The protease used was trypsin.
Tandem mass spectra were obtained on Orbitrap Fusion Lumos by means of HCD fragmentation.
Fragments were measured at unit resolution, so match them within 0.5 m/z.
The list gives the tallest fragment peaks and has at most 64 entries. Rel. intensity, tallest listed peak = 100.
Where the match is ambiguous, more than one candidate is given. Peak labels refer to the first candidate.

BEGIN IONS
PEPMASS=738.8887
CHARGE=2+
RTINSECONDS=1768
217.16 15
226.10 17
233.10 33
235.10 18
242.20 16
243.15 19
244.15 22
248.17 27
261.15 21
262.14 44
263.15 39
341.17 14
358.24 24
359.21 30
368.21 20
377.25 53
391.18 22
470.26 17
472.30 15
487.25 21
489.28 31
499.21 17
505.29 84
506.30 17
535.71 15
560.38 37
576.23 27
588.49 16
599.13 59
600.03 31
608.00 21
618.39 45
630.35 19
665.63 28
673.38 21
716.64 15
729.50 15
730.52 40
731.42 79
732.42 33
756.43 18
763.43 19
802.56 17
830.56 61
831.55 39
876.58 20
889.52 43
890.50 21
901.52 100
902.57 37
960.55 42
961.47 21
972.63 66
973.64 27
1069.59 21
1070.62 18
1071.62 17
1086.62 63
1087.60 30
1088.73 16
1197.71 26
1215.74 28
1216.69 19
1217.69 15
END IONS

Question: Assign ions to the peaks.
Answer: y2 = 262.14; y3 = 377.25; y5 = 618.39; y6 = 731.42; y7 = 830.56; y8 = 901.52; y9 = 972.63; y10 = 1086.62; y11 2+ = 608.00; y12 2+ = 665.63; b3 = 391.18; b5 = 576.23; b11 = 1215.74; y2-H2O = 244.15; y10-NH3 = 1069.59; b6-NH3 = 630.35; a2 = 235.10; b4-H2O or y4-H2O = 487.25; y4 or b4 = 505.29; b11-H2O or y11-NH3 = 1197.71; y6 iso1 = 732.42; y7 iso1 = 831.55; y8 iso1 = 902.57; y9 iso1 = 973.64; y10-NH3 iso1 = 1070.62; y10 iso1 = 1087.60; b11 iso1 = 1216.69

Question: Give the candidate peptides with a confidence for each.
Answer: FDQNAAVLIKDDK, 99%

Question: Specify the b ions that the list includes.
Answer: b3, b5 and b11.

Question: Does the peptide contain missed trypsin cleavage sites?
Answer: Yes; the enzyme missed 1, after K10.

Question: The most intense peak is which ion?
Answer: m/z 901.52 represents y8, namely the last 8 residues (AVLIKDDK), charge 1+.

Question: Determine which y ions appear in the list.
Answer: y2, y3, y5, y6, y7, y8, y9, y10, y11 and y12.